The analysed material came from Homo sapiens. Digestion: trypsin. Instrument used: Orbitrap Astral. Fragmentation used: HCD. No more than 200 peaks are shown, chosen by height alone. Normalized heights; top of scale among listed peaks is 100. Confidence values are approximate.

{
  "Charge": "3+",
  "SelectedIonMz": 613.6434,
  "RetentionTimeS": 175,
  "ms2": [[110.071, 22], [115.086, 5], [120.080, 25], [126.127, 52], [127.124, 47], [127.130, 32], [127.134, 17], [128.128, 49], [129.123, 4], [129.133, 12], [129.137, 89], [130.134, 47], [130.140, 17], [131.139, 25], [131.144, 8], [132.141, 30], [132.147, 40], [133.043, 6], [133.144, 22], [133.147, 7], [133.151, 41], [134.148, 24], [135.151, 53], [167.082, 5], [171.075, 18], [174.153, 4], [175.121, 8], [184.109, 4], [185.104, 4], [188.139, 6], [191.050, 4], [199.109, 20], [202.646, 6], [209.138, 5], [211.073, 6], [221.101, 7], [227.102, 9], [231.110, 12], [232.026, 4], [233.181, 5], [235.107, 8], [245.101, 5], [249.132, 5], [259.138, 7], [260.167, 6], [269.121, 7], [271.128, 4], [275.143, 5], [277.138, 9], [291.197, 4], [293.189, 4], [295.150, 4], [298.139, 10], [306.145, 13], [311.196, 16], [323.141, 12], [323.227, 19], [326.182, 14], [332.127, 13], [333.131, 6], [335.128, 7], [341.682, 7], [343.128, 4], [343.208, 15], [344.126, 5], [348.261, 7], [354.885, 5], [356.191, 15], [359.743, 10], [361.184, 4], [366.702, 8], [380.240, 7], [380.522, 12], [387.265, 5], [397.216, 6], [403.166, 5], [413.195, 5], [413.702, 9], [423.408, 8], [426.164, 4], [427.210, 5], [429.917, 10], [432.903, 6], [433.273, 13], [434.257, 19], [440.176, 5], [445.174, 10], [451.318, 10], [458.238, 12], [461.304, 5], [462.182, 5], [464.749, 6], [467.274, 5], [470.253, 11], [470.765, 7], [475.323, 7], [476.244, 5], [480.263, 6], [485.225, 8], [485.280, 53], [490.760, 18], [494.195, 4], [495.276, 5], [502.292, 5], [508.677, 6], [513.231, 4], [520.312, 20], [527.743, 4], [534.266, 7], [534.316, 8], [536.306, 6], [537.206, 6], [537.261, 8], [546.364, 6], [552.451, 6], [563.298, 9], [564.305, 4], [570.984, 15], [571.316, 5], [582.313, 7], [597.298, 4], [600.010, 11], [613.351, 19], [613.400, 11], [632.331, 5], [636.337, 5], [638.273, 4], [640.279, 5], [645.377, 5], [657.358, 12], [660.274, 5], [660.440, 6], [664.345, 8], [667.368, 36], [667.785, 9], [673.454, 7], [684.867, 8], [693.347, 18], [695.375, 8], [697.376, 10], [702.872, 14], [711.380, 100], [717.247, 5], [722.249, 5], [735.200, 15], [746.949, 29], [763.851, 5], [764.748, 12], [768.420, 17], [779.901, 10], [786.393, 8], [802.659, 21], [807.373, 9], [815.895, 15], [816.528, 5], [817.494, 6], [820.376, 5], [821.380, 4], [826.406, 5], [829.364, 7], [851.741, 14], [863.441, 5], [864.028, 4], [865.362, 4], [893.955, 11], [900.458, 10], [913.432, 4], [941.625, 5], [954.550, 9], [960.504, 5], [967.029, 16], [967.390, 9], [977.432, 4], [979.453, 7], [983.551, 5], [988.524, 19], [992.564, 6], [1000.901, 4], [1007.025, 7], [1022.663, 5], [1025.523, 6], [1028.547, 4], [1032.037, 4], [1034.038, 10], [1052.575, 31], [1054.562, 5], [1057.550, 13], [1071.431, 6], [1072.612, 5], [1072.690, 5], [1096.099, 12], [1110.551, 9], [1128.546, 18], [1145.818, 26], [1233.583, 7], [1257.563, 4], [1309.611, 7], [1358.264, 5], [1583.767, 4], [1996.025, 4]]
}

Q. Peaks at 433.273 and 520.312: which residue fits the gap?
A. The residue mass of serine (S) is 87.032, which matches the gap of 87.039.

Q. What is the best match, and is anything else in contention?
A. [+304.2071]-AGSFTGTSDPEAAPAR (0.99)

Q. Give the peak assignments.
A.
- 711.380: y_7
- 129.137: reporter
- 135.151: reporter
- 485.280: y_5
- 126.127: reporter
- 128.128: reporter
- 127.124: reporter
- 130.134: reporter
- 133.151: reporter
- 132.147: reporter
- 667.368: b_4
- 127.130: reporter
- 132.141: reporter
- 120.080: immonium F
- 131.139: reporter
- 134.148: reporter
- 133.144: reporter
- 199.109: y_4-NH3++
- 520.312: b_3
- 1128.546: b_9
- 127.134: reporter
- 768.420: b_5
- 130.140: reporter
- 343.208: y_3
- 356.191: y_7++
- 326.182: y_3-NH3
- 306.145: internal FTG
- 433.273: b_2
- 129.133: reporter
- 298.139: internal PEA
- 413.702: y_8++
- 1110.551: b_9-H2O
- 537.261: internal PEAAPA
- 175.121: y_1
- 131.144: reporter
- 133.147: reporter
- 348.261: a_1
- 397.216: y_4-NH3
- 502.292: b_3-H2O
- 826.406: y_8
- 597.298: y_6-NH3
- 527.743: y_11-NH3++
- 913.432: y_9

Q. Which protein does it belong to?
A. Centrosomal protein of 170 kDa protein B (CEP170B, Q9Y4F5), residues 1177 to 1192.

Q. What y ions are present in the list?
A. y1, y3, y5, y7, y8 and y9.